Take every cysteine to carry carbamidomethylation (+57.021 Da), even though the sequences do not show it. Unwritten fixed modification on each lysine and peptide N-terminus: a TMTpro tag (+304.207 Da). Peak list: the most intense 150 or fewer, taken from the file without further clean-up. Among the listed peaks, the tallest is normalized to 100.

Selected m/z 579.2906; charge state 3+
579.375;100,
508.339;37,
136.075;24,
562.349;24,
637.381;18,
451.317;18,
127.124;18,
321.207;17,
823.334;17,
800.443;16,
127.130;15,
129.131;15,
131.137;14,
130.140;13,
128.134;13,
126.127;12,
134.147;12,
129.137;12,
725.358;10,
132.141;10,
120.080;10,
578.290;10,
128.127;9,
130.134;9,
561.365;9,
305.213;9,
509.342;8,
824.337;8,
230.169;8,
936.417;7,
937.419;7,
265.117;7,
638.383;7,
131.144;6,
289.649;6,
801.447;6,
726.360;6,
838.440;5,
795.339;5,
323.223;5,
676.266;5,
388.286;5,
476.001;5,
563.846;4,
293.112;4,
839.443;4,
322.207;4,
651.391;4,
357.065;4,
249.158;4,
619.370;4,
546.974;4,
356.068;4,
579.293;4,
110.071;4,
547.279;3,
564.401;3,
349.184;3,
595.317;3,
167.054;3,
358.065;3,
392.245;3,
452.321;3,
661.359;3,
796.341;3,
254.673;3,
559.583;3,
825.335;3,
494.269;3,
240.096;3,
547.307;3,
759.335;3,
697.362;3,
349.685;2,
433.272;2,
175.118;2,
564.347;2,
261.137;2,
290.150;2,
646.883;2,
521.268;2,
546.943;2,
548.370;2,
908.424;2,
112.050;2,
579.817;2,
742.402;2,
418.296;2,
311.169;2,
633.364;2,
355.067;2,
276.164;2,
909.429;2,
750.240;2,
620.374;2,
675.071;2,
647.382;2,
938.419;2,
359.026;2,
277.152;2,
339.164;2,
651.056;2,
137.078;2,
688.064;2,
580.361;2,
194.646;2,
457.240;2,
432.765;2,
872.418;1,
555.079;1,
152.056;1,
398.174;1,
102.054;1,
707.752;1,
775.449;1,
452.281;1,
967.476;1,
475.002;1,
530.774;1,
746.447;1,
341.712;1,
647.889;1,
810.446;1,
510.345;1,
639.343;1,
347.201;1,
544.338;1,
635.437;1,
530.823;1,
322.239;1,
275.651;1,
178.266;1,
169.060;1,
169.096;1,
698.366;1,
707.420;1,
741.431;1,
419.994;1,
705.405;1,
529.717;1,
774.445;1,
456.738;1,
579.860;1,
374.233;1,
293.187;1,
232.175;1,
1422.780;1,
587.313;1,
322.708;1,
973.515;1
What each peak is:
| m/z | ion |
|---|---|
| 102.05 | E immonium |
| 126.13 | reporter ion |
| 127.12 | reporter ion |
| 127.13 | reporter ion |
| 128.13 | reporter ion |
| 128.13 | reporter ion |
| 129.13 | reporter ion |
| 129.14 | reporter ion |
| 130.13 | reporter ion |
| 130.14 | reporter ion |
| 131.14 | reporter ion |
| 131.14 | reporter ion |
| 132.14 | reporter ion |
| 134.15 | reporter ion |
| 136.08 | Y immonium |
| 137.08 | Y immonium 13C |
| 254.67 | y(2)²⁺ |
| 305.21 | cleaved tag |
| 418.30 | b(1) |
| 451.32 | y(1) |
| 452.32 | y(1) 13C |
| 508.34 | y(2) |
| 509.34 | y(2) 13C |
| 510.35 | y(2) 13C2 |
| 579.29 | prec³⁺ |
| 619.37 | y(3)-H2O |
| 620.37 | y(3)-H2O 13C |
| 637.38 | y(3) |
| 638.38 | y(3) 13C |
| 800.44 | y(4) |
| 801.45 | y(4) 13C |
| 872.42 | b(4)-CH4SO |
| 908.42 | a(4) |
| 909.43 | a(4) 13C |
| 936.42 | b(4) |
| 937.42 | b(4) 13C |
| 938.42 | b(4) 13C2 |
Plausible peptides:
- LQM(+15.99)Y(+79.97)YEGK 98%
Mods: oxidation on M3 and phosphorylation on Y4
Chemical formula: C63[13C]14H121N12[15N]4O24PS
Calculated monoisotopic mass: 1734.8549 Da
Mass error: -2.8 ppm
Backbone bonds with an ion: 5 of 7
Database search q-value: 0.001
Termini: one end was not made by the enzyme
Residues whose order the peaks leave open: Q2-Y4

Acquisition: Sample conditions: fraction: 1. The protease used was trypsin. Fragmentation | HCD.